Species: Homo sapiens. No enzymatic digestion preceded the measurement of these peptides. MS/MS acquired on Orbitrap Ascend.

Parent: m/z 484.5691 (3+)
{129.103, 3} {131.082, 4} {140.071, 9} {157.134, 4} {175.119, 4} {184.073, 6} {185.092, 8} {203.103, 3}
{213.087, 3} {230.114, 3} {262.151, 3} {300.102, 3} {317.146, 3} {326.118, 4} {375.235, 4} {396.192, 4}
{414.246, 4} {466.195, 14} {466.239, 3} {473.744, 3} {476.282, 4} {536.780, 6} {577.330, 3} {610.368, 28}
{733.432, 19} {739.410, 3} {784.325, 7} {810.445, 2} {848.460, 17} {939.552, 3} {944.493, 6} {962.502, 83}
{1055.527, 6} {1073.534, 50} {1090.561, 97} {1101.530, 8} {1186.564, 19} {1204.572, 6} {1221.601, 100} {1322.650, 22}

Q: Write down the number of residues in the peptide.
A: It contains 12 residues.

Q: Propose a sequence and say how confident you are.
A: ETMQNDRTTISR 99%

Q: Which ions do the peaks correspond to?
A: 175.119 y1, 203.103 a2, 213.087 b2-H2O, 262.151 y2, 375.235 y3, 476.282 y4, 536.780 y9-H2O(2+), 577.330 y5, 733.432 y6, 848.460 y7, 944.493 y8-H2O, 962.502 y8, 1073.534 y9-NH3, 1090.561 y9, 1204.572 y10-NH3, 1221.601 y10, 1322.650 y11

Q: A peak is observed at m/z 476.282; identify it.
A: The peak at m/z 476.282 belongs to y4, i.e. the last 4 residues (TISR), charge 1+.